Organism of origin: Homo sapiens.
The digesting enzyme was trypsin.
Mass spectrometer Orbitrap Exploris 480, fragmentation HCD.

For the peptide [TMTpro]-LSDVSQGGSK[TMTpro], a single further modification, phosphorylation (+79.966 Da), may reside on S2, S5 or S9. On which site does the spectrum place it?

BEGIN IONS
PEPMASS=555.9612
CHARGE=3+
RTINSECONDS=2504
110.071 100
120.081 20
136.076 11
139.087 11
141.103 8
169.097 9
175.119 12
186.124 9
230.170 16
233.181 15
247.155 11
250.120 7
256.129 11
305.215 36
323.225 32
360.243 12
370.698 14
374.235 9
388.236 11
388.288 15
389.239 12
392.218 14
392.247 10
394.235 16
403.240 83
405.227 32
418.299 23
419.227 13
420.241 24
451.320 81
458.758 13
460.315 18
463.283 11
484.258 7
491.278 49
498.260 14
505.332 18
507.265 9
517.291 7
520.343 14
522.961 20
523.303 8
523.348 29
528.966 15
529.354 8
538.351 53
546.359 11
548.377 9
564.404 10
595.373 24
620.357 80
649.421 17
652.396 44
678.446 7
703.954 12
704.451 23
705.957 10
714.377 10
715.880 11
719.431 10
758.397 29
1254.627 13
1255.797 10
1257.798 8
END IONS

The modification is located at S5, i.e. [TMTpro]-LSDVS[Phospho]QGGSK[TMTpro]. The site that agrees with b2 at 505.332, b3 at 620.357 and b4 at 719.431 is S5 and not S2. y2 at 538.351, y3 at 595.373 and y4 at 652.396 can be matched with the modification on S5, but not with it on S9.

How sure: 0.99
Peak labels: 305.22 tag ion; 418.30 b1; 451.32 y1; 505.33 b2; 520.34 y2-H2O; 523.30 precursor-H3PO4^3+; 538.35 y2; 595.37 y3; 620.36 b3; 652.40 y4; 719.43 b4